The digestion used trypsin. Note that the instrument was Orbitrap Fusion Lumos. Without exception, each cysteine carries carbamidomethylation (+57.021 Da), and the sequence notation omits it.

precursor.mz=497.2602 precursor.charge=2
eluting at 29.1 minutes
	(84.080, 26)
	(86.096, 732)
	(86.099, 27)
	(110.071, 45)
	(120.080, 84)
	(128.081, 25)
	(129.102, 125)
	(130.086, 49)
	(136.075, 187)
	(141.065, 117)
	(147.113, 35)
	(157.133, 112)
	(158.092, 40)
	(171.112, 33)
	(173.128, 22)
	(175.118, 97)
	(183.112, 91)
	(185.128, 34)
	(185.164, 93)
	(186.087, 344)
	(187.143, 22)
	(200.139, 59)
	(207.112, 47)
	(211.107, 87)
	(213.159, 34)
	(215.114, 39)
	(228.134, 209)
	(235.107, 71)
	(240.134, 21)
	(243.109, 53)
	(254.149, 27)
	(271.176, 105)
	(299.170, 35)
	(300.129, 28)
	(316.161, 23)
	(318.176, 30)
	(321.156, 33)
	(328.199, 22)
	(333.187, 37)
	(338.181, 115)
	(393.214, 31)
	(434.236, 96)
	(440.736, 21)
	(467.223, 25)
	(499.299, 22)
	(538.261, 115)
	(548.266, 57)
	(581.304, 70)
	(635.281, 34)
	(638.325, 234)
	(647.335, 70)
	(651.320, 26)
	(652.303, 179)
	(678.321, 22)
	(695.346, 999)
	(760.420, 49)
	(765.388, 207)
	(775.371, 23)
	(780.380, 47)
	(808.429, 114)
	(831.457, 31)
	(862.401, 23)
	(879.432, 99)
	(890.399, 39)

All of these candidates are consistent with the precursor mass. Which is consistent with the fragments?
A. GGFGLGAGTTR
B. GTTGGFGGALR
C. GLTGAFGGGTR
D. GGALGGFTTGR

The answer is D. Ion types: b and y; matched: 2 for A, 2 for B, 3 for C and 9 for D.

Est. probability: 99%
Fragment ions:
* 86.096 = immonium L/I
* 120.080 = immonium F
* 157.133 = internal AL-CO
* 158.092 = a3
* 171.112 = internal LG
* 175.118 = y1
* 185.128 = internal AL
* 186.087 = b3
* 215.114 = y2-NH3
* 228.134 = internal LGG
* 271.176 = a4
* 299.170 = b4
* 316.161 = y3-NH3
* 333.187 = y3
* 338.181 = b5-H2O
* 434.236 = y4
* 581.304 = y5
* 638.325 = y6
* 678.321 = y7-NH3
* 695.346 = y7
* 808.429 = y8